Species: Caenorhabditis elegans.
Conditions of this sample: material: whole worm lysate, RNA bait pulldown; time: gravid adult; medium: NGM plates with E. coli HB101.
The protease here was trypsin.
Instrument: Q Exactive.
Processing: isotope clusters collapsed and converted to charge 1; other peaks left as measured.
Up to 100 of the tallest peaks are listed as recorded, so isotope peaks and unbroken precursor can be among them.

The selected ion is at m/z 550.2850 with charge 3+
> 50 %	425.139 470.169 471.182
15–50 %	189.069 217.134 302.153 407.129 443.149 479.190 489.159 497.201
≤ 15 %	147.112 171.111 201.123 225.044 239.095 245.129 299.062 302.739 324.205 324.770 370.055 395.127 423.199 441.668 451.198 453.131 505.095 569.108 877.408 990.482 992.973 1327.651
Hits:
#1 MGLIPFISDYHVEK [90%]
Formula: C77H117N17O21S; Theoretical neutral mass: 1647.8331 Da; Precursor error: +0.1 ppm; Intensity explained: 12%; Bonds covered: 5 of 13; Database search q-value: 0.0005; Protein: DNA-directed RNA polymerase RpoA/D/Rpb3-type domain-containing protein (rpb-3, Q93338); Taxon: Caenorhabditis elegans; Neutral mass: 1647.833 Da
Ion assignments:
ion	m/z
y1	147.112
b2	189.069
b3	302.153
y7	877.408
y8	990.482